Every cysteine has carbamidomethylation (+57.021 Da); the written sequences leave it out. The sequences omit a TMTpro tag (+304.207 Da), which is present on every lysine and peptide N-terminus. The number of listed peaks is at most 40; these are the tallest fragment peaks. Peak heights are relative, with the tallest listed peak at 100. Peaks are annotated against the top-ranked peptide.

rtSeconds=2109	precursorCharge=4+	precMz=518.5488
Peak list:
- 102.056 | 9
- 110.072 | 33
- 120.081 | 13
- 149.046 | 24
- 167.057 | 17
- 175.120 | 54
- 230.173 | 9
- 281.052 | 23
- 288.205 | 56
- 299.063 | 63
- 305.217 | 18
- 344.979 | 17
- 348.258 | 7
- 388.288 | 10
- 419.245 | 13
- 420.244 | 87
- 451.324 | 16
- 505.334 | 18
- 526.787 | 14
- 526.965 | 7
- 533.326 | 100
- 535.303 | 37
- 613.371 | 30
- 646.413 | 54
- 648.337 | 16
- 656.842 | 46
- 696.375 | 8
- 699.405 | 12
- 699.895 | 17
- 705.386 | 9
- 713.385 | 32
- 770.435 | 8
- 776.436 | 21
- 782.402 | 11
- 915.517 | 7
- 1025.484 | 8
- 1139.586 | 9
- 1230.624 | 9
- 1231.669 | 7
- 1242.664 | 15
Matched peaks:
175.120 y1+ +R
288.205 y2+ +I
613.371 y5+ +PVE
776.436 y6+ +Y
535.303 y8++ +HR
656.842 y10++ +NE
713.385 y11++ +I
420.244 b1+ +D
533.326 b2+ +L
646.413 b3+ +L
915.517 y7-NH3+
526.787 y8-NH3++
648.337 y10-NH3++
505.334 a2+
102.056 immonium E
110.072 immonium H
305.217 tag ion
ID: DLLINEHRYPVEIR
Match confidence: 0.99
Mods: only the fixed ones | Calculated monoisotopic mass: 2070.1547 Da | Mass error: +5.5 ppm | Share of listed intensity explained: 66% | Bonds covered: 9 of 13 | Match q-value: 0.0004

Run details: The sample under study is from Mus musculus. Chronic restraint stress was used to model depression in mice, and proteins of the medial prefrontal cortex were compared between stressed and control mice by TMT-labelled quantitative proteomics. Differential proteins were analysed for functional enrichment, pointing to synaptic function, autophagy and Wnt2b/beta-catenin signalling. The sample: material: medial prefrontal cortex. Digestion protease: trypsin. MS/MS acquired on Orbitrap Fusion Lumos.